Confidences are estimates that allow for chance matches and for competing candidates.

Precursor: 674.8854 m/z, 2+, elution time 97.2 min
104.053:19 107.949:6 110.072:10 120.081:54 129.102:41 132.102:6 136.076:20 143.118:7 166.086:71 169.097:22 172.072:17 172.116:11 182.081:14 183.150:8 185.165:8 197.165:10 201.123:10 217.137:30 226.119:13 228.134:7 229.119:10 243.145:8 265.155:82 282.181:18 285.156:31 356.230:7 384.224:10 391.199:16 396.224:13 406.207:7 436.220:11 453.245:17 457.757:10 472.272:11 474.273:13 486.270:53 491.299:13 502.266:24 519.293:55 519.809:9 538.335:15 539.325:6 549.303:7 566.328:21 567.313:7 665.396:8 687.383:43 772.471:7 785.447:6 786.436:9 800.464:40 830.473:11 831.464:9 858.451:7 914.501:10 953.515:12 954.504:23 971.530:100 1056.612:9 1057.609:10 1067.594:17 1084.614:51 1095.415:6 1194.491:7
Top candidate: KNYLPAINGIVF
Estimated confidence: 0.99
Mods: none | Calculated monoisotopic mass: 1347.7551 Da | Mass error: +0.9 ppm | Share of listed intensity explained: 72% | Bonds covered: 9 of 11 | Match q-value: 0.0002 | Neutral mass: 1347.756 Da | Order taken from the database: K1-N2, P5-A6
Fragment matches: 120.081 [F immonium], 136.076 [Y immonium], 166.086 [y1], 169.097 [int(PA)], 172.072 [int(NG)], 226.119 [b2-NH3], 228.134 [int(IN)], 243.145 [b2], 265.155 [y2], 282.181 [int(LPA)], 285.156 [int(ING)], 384.224 [int(NGIV)], 391.199 [int(NYL)], 396.224 [int(PAIN)], 406.207 [b3], 453.245 [int(PAING)], 457.757 [b8(2+)], 486.270 [b9(2+)], 491.299 [a4], 502.266 [b4-NH3], 519.293 [b4], 549.303 [y5], 566.328 [int(PAINGI)], 687.383 [b6], 772.471 [a7], 800.464 [b7], 830.473 [y8], 914.501 [b8], 953.515 [b9-H2O], 954.504 [b9-NH3], 971.530 [b9], 1067.594 [b10-NH3], 1084.614 [b10]

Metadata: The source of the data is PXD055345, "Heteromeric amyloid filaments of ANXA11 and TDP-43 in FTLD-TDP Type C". This one is from Homo sapiens. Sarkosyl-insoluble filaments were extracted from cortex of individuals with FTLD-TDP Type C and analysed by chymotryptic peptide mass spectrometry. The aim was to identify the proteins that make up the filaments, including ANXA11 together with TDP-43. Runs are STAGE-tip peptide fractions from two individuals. Experimental condition: material: prefrontal cortex, sarkosyl-insoluble filament extract; clinical group: FTLD-TDP type C; extract: sarkosyl-insoluble, chymotrypsin digest; fraction: 3. Protease: chymotrypsin. MS instrument: Q Exactive Plus | fragmentation: HCD.